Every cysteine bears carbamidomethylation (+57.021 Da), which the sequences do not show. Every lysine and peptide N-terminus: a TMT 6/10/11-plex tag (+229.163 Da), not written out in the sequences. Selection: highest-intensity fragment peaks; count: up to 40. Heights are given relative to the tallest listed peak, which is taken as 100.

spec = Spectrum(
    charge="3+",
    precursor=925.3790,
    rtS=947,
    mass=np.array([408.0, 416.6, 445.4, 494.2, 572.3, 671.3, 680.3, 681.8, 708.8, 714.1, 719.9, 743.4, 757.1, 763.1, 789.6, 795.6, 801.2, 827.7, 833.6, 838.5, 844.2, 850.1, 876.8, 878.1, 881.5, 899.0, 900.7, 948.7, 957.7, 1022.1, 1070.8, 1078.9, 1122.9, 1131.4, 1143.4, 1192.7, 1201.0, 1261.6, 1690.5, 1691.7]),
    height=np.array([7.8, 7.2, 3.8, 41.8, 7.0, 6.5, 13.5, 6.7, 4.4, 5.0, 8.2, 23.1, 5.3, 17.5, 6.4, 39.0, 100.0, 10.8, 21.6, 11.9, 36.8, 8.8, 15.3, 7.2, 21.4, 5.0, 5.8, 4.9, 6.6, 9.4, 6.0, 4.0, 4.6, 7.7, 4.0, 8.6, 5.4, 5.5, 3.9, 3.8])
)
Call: ADRLEGDRS[Phospho]EGSGQENENEDEE
Estimated confidence: low
Other possibilities: ADRLEGDRSEGS[Phospho]GQENENEDEE (very low)
The fragments leave the site open.
Source protein: DDB1- and CUL4-associated factor 6 (DCAF6, Q58WW2) | Residues: 839-860 | Species: Homo sapiens | Neutral mass: 2773.115 Da
Fragment annotation, assuming the first:
408.0,b5²⁺
494.2,b7²⁺
714.1,b17³⁺
719.9,b10²⁺
743.4,b12-H3PO4²⁺
801.2,b20-H3PO4³⁺
833.6,b20³⁺
876.8,b21³⁺
1070.8,b17²⁺
1078.9,b18-H3PO4²⁺
1131.4,y20-H3PO4²⁺
1143.4,b19-H3PO4²⁺
1261.6,y11-H2O

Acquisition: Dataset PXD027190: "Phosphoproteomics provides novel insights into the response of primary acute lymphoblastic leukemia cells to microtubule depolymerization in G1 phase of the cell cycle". The sample comes from Homo sapiens. Recorded for this sample: strain: ALL-5 primary acute lymphoblastic leukemia cells; material: cells (G1 phase, elutriated); health: acute lymphoblastic leukemia; medium: Iscove's Modified Dulbecco's Medium with supplements; extract: phosphopeptide enriched (TiO2 and Fe-NTA). Digest: trypsin. The data come from Orbitrap Fusion Lumos. Low-resolution MS/MS; allow 0.5 m/z on fragment masses.